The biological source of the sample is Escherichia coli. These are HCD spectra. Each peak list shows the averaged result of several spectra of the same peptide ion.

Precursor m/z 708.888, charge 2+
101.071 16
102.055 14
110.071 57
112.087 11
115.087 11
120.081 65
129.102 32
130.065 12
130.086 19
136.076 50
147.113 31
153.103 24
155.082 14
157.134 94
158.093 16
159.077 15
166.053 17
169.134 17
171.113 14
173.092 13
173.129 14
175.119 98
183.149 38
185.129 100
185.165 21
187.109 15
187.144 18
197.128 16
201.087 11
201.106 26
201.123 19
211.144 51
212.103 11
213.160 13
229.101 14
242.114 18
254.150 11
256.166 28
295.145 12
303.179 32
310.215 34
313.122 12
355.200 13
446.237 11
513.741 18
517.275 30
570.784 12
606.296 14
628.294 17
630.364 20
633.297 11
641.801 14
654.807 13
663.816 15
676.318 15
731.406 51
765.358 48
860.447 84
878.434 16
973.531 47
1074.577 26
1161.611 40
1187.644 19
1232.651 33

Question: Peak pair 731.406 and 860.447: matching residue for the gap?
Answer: Taking the difference yields 129.041, in agreement with glutamate (E), residue mass 129.043.

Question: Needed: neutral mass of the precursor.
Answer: The value is 1415.761 Da, the product of (m/z − 1.00728) and 2.

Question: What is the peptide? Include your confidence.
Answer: ALASTIETLAAAER (very strong, 99%)

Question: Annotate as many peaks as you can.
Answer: 102.055 [immonium E] | 112.087 [immonium R-NH3] | 157.134 [a2] | 158.093 [y1-NH3] | 175.119 [y1] | 185.129 [b2] | 256.166 [b3] | 446.237 [y4] | 517.275 [y5] | 630.364 [y6] | 731.406 [y7] | 860.447 [y8] | 973.531 [y9] | 1074.577 [y10] | 1161.611 [y11] | 1232.651 [y12]

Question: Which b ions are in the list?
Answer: b2 and b3.

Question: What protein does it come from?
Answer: Histidinol dehydrogenase (hisD, P06988), residues 402 to 415.

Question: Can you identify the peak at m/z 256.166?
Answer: The peak at m/z 256.166 is the ion b3, which here means the first 3 residues (ALA), charge 1+.

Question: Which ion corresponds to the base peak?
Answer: At m/z 185.129: b2, corresponding to the first 2 residues (AL), charge 1+.